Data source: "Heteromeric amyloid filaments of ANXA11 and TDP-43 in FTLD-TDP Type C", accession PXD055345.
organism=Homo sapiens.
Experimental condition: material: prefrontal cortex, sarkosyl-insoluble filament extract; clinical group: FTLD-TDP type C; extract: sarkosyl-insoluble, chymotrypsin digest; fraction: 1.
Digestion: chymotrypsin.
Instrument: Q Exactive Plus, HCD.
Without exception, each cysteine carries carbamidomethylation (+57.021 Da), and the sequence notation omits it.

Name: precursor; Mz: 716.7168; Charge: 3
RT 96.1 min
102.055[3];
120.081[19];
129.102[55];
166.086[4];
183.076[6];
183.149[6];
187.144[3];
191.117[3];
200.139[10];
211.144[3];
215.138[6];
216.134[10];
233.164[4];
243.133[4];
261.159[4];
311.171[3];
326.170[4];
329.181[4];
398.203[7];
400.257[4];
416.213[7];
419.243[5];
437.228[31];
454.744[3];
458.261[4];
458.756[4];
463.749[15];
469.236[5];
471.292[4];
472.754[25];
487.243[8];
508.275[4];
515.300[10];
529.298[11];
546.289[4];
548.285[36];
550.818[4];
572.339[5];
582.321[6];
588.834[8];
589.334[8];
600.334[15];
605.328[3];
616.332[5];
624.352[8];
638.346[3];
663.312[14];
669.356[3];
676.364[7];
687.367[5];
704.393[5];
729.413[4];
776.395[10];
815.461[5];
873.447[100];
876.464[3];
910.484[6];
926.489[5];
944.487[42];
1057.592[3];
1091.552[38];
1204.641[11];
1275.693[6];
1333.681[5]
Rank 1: [+42.0106]-SAKSAISKEIFAPLDERML
Confidence in the match: almost certain
Calculated mass: 2147.1296 Da
Precursor error: -0.5 ppm
Share of listed intensity explained: 69%
Backbone bonds with an ion: 12 of 18
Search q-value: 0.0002
Organism: Homo sapiens
Observed mass: 2147.129 Da
Residues whose order the peaks leave open: S1-K3, A5-I6, F11-A12, R17-L19
Peak labels:
102.055[3] a1;
120.081[19] immonium F;
129.102[55] n/a;
166.086[4] n/a;
183.076[6] b2-H2O;
183.149[6] PL-CO internal;
187.144[3] n/a;
191.117[3] n/a;
200.139[10] AK internal;
211.144[3] PL internal;
215.138[6] EI-CO internal;
216.134[10] KS internal;
233.164[4] IF-CO internal;
243.133[4] EI internal;
261.159[4] IF internal;
311.171[3] b3-H2O;
326.170[4] PLD internal;
329.181[4] b3;
398.203[7] b4-H2O;
400.257[4] KSAI internal;
416.213[7] b4;
419.243[5] y3;
437.228[31] y7^2;
454.744[3] n/a;
458.261[4] ISKE internal;
458.756[4] n/a;
463.749[15] b9-H2O^2;
469.236[5] b5-H2O;
471.292[4] n/a;
472.754[25] b9^2;
487.243[8] n/a;
508.275[4] n/a;
515.300[10] n/a;
529.298[11] b10^2;
546.289[4] n/a;
548.285[36] y4;
550.818[4] n/a;
572.339[5] a6;
582.321[6] b6-H2O;
588.834[8] n/a;
589.334[8] n/a;
600.334[15] b6;
605.328[3] n/a;
616.332[5] n/a;
624.352[8] n/a;
638.346[3] b12^2;
663.312[14] y5;
669.356[3] b7-H2O;
676.364[7] n/a;
687.367[5] b7;
704.393[5] n/a;
729.413[4] n/a;
776.395[10] y6;
815.461[5] b8;
873.447[100] y7;
876.464[3] n/a;
910.484[6] y16^2;
926.489[5] b9-H2O;
944.487[42] n/a;
1057.592[3] b10;
1091.552[38] y9;
1204.641[11] n/a;
1275.693[6] b12;
1333.681[5] y11